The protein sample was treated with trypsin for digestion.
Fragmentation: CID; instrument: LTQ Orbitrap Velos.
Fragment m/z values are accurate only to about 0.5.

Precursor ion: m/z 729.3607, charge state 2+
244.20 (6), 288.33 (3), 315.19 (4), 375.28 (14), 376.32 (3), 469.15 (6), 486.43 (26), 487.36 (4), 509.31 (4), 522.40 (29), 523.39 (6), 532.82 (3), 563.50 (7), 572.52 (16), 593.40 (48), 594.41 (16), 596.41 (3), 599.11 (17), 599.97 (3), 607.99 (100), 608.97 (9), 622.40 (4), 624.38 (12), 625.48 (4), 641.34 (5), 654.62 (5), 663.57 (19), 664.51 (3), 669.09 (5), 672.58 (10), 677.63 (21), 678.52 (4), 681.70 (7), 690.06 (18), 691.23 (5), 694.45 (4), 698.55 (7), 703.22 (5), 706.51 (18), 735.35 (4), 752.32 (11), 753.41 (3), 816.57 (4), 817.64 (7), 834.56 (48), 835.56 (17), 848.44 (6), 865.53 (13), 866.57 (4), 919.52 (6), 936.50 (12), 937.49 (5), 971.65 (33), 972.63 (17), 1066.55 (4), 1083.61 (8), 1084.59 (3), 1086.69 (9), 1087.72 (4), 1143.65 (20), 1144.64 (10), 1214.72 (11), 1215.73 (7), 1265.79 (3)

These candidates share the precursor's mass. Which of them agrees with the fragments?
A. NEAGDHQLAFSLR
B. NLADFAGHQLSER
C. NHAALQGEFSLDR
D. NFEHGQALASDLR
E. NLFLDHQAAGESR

Answer: A
Match counts for b and y ions: 23 for A, 2 for B, 2 for C, 3 for D and 4 for E.

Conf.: very strong
Identified fragments:
- 607.99: y11++
- 593.40: y5
- 834.56: y7
- 971.65: y8
- 522.40: y4
- 486.43: y8++
- 1143.65: y10
- 663.57: y12-H2O++
- 706.51: y6
- 835.56: y7 isotope
- 599.11: y11-H2O++
- 972.63: y8 isotope
- 594.41: y5 isotope
- 572.52: y10++
- 375.28: y3
- 865.53: b8
- 624.38: b6
- 936.50: b9
- 752.32: b7
- 1214.72: y11
- 1144.64: y10 isotope
- 672.58: y12++
- 1086.69: y9
- 1083.61: b10
- 1215.73: y11 isotope
- 919.52: b9-NH3
- 848.44: b8-NH3
- 523.39: y4 isotope
- 244.20: b2
- 937.49: b9 isotope
- 735.35: b7-NH3
- 315.19: b3
- 625.48: b6 isotope
- 866.57: b8 isotope
- 816.57: y7-H2O
- 1087.72: y9 isotope
- 1066.55: b10-NH3
- 596.41: a6
- 1084.59: b10 isotope
- 753.41: b7 isotope
- 376.32: y3 isotope
- 288.33: y2
- 1265.79: b12-H2O